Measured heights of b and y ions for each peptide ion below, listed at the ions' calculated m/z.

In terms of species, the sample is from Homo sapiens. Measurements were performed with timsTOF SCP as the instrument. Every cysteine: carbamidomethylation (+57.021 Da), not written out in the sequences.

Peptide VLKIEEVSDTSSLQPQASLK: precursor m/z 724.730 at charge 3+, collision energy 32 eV
322.19; 71 "y6++" | 418.27; 67 "y4" |
442.76; 90 "y8++" | 454.34; 57 "b4" |
486.28; 94 "y9++" | 507.28; 89 "b9++" |
546.32; 71 "y5" | 643.38; 94 "y6" |
701.38; 100 "b13++" | 712.42; 79 "b6" |
765.41; 30 "b14++" | 771.44; 61 "y7" |
811.49; 83 "b7" | 884.52; 56 "y8" |
898.52; 54 "b8" | 1013.55; 58 "b9" |
1058.58; 33 "y10" | 1201.63; 40 "b11" |
1288.66; 47 "b12" | 1529.81; 46 "b14"

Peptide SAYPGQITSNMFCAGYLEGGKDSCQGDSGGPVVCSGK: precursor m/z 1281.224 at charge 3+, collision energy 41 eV
322.14; 94 "b3" | 451.20; 62 "y4" |
550.27; 31 "y5" | 717.36; 49 "b7" |
818.40; 63 "b8" | 905.44; 50 "b9" |
990.92; 90 "y20++" | 1157.51; 54 "y23++" |
1174.52; 100 "b22++" | 1247.57; 20 "y13" |
1563.16; 8 "y30++"

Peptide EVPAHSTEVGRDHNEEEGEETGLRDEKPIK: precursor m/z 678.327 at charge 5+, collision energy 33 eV
357.25; 68 "y3" | 443.26; 49 "y7++" |
485.34; 97 "y4" | 528.31; 83 "y9++" |
578.84; 91 "y10++" | 614.39; 73 "y5" |
639.81; 77 "b12++" | 643.36; 100 "y11++" |
707.88; 96 "y12++" | 708.34; 90 "b13++" |
722.35; 36 "b7" | 736.39; 84 "y13++" |
800.91; 80 "y14++" | 865.43; 54 "y15++"